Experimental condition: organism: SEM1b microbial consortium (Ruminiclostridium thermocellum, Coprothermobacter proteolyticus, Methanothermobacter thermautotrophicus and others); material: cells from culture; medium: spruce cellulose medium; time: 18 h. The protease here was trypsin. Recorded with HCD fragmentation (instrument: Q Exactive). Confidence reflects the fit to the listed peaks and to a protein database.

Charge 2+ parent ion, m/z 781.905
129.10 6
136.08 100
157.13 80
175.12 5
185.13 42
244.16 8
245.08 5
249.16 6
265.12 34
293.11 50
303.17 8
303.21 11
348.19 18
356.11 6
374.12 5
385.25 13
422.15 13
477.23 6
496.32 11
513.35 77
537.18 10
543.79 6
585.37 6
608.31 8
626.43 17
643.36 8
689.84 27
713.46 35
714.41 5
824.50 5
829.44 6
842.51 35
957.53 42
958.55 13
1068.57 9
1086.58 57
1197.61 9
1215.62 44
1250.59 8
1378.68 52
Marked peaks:
ion	m/z
y2 +RK	303.21
y4 +PI	513.35
y5 +L	626.43
y6 +S	713.46
y7 +E	842.51
y8 +D	957.53
y9 +E	1086.58
y9(2+)	543.79
y10 +E	1215.62
y10(2+)	608.31
y11 +Y	1378.68
y11(2+)	689.84
b2 +AI	185.13
b3 +Y	348.19
b4 +E	477.23
y1-H2O	129.10
y4-NH3	496.32
y7-H2O	824.50
y9-H2O	1068.57
y10-H2O	1197.61
a2	157.13
internal-ED	245.08
internal-YE-CO	265.12
internal-YE	293.11
internal-EED-H2O	356.11
internal-EED	374.12
internal-YEE	422.15
internal-YEED	537.18
immonium Y	136.08
Proposed sequence: AIYEEDESLPIRK (prob. 99%)
Mods: none
Theoretical neutral mass: 1561.7988 Da
Backbone bonds with an ion: 9 of 12
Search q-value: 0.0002
Protein: Hydrogenase, Fe-only (Cthe_0342, A3DCA1)
Species: Acetivibrio thermocellus